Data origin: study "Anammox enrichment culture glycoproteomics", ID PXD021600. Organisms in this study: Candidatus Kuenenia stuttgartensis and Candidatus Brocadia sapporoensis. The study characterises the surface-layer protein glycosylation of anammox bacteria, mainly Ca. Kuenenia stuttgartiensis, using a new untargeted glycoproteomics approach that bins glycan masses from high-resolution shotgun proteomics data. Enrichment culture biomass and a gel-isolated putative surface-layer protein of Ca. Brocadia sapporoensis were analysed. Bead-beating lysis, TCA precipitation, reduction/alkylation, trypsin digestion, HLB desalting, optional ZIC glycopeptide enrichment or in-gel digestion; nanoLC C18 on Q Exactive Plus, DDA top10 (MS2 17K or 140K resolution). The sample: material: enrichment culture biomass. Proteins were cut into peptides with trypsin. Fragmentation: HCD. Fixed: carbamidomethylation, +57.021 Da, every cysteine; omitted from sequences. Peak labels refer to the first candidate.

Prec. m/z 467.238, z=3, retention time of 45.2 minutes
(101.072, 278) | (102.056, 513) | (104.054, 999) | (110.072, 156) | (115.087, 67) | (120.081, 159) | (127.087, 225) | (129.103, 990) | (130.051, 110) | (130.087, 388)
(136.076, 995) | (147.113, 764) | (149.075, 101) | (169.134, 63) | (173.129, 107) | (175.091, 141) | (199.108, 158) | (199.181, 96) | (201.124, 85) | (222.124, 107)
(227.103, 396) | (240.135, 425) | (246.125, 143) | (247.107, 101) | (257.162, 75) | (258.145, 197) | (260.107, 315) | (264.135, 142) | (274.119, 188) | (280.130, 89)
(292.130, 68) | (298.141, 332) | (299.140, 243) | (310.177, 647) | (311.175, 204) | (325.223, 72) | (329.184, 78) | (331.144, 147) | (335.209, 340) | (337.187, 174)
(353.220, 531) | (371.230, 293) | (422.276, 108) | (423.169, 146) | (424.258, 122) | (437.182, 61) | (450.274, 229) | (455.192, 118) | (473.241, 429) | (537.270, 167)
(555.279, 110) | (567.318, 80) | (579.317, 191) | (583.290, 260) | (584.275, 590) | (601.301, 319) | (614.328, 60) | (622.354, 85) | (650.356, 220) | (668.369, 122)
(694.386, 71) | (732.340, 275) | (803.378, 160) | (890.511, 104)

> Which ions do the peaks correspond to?
147.113 is y1 +K | 310.177 is y2 +Y | 473.241 is y3 +Y | 601.301 is y4 +Q | 732.340 is y5 +M | 803.378 is y6 +A | 258.145 is b2 +EK | 371.230 is b3 +I | 668.369 is b6 +PEA | 129.103 is y1-H2O | 130.087 is y1-NH3 | 583.290 is y4-H2O | 584.275 is y4-NH3 | 240.135 is b2-H2O | 353.220 is b3-H2O | 450.274 is b4-H2O | 579.317 is b5-H2O | 650.356 is b6-H2O | 102.056 is a1 | 199.108 is internal PE-CO | 227.103 is internal PE | 260.107 is internal MQ | 264.135 is internal QY-CO | 280.130 is internal PEA-H2O | 292.130 is internal QY | 298.141 is internal PEA | 331.144 is internal AMQ | 423.169 is internal MQY | 455.192 is internal QYY | 101.072 is immonium Q | 104.054 is immonium M | 136.076 is immonium Y

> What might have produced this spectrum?
EKIPEAMQYYK
Posterior probability: 0.99

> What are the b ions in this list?
b2, b3 and b6.

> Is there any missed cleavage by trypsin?
The peptide has 1, after K2.

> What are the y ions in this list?
y1, y2, y3, y4, y5 and y6.

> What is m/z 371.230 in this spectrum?
m/z 371.230: b3, the first 3 residues (EKI), charge 1+.